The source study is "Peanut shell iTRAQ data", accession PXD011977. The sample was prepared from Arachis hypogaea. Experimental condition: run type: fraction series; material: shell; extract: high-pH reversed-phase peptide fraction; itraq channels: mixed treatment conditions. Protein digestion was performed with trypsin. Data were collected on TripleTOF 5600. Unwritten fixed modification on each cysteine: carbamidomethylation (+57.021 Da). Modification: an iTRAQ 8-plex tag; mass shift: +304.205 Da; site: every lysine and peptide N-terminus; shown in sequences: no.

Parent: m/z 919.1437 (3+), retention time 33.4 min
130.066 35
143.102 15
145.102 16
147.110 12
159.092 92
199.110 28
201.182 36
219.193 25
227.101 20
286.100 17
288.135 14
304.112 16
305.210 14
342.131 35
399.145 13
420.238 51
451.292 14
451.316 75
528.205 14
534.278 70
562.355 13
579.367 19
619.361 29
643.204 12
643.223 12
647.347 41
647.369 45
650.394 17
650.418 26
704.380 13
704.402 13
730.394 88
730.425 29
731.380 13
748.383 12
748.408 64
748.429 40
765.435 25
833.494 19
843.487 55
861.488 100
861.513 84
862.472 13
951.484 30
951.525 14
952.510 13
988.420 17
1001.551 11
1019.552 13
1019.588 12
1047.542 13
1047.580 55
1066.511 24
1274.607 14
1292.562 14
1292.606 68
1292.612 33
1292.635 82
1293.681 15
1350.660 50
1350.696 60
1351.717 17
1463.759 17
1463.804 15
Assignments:
451.316  y1
579.367  y2
650.418  y3
765.435  y4
951.484  y6
1066.511  y7
1292.635  y9
420.238  b1
534.278  b2
647.369  b3
748.408  b4
861.488  b5
1047.580  b6
1350.696  b9
1463.759  b10
562.355  y2-NH3
1274.607  y9-H2O
730.394  b4-H2O
731.380  b4-NH3
843.487  b5-H2O
619.361  a3
833.494  a5
227.101  int. PE
286.100  int. TSD-H2O
288.135  int. WT
304.112  int. TSD
159.092  immonium W
305.210  tag ion
Assignment: DNLTLWTSDIPEDGEDAQK
Probability: 0.99
Alternatives: none
PTMs: only the fixed ones
Precursor mass error: +10.3 ppm
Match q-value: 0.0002